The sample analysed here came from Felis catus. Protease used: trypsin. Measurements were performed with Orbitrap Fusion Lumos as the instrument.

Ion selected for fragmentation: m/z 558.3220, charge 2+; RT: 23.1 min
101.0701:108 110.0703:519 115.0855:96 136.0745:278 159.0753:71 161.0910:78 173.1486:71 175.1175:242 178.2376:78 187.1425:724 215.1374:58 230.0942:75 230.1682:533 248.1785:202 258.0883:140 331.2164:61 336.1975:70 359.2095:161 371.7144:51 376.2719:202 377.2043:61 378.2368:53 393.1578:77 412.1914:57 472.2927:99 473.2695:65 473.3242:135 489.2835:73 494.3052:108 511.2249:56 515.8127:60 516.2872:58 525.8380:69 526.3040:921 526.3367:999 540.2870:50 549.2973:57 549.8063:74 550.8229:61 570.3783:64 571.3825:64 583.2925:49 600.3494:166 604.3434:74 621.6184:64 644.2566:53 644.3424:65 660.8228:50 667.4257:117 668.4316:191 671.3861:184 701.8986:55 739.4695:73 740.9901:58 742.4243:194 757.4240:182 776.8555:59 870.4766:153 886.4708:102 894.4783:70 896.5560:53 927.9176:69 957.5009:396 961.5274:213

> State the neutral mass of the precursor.
1114.629 Da, which is the difference m/z − 1.00728 multiplied by 2.

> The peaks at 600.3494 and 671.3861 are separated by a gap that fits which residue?
The gap equals 71.0367 and corresponds to alanine (A), which has a residue mass of 71.0371.

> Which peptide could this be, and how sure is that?
1. (+229.16)-ELQAAQAR (prob. 0.99)

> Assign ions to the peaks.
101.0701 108 immonium Q
110.0703 519 n/a
115.0855 96 n/a
136.0745 278 n/a
159.0753 71 n/a
161.0910 78 n/a
173.1486 71 n/a
175.1175 242 y1
178.2376 78 n/a
187.1425 724 n/a
215.1374 58 n/a
230.0942 75 n/a
230.1682 533 intact tag
248.1785 202 n/a
258.0883 140 n/a
331.2164 61 a1
336.1975 70 n/a
359.2095 161 b1
371.7144 51 n/a
376.2719 202 n/a
377.2043 61 n/a
378.2368 53 n/a
393.1578 77 n/a
412.1914 57 n/a
472.2927 99 b2
473.2695 65 n/a
473.3242 135 n/a
489.2835 73 n/a
494.3052 108 n/a
511.2249 56 n/a
515.8127 60 n/a
516.2872 58 y5
525.8380 69 n/a
526.3040 921 n/a
526.3367 999 n/a
540.2870 50 n/a
549.2973 57 n/a
549.8063 74 parent-NH3 2+
550.8229 61 n/a
570.3783 64 n/a
571.3825 64 n/a
583.2925 49 n/a
600.3494 166 b3
604.3434 74 n/a
621.6184 64 n/a
644.2566 53 n/a
644.3424 65 y6
660.8228 50 n/a
667.4257 117 n/a
668.4316 191 n/a
671.3861 184 b4
701.8986 55 n/a
739.4695 73 n/a
740.9901 58 n/a
742.4243 194 b5
757.4240 182 y7
776.8555 59 n/a
870.4766 153 b6
886.4708 102 n/a
894.4783 70 n/a
896.5560 53 n/a
927.9176 69 n/a
957.5009 396 n/a
961.5274 213 n/a

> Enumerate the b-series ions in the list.
b1, b2, b3, b4, b5 and b6.

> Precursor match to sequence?
theoretical_mz=558.3222; error=-0.3 ppm.